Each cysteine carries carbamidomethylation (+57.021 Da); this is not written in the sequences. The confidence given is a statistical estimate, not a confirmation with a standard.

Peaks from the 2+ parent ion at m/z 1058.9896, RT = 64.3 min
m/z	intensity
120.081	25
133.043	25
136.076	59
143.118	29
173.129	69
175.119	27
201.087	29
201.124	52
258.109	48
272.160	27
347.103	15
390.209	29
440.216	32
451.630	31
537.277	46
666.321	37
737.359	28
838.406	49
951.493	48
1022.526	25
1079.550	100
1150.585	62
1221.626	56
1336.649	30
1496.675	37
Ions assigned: 1079.550 (y_10+), 173.129 (a_2+), 1150.585 (y_11+), 136.076 (imm Y), 1221.626 (y_12+), 201.124 (b_2+), 838.406 (y_7+), 951.493 (y_8+), 258.109 (AEG internal), 537.277 (y_4+), 1496.675 (y_14+), 666.321 (y_5+), 440.216 (b_5-H2O+), 1336.649 (y_13+), 201.087 (AE internal), 390.209 (y_3+), 737.359 (y_6+), 272.160 (b_3+), 175.119 (y_1+), 133.043 (imm C(cam)), 1022.526 (y_9+), 120.081 (imm F), 347.103 (CDA internal)
Proposed peptides:
* SLAEGYCDAAGALTAEFSQR | secure
Molecular formula: C89H137N25O33S; Theoretical neutral mass: 2115.9531 Da; Share of listed intensity explained: 94%; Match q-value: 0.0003; Source protein: Glutathione S-transferase LANCL1 (LANCL1, F6X0A7)

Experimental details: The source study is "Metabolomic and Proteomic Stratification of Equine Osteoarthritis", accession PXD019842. The biological source of the sample is Equus caballus. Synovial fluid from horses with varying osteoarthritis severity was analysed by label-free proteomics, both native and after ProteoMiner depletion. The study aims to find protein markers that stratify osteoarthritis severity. The sample: material: synovial fluid; extract: ProteoMiner depleted. Protease for the digest: trypsin. Measured on Q Exactive.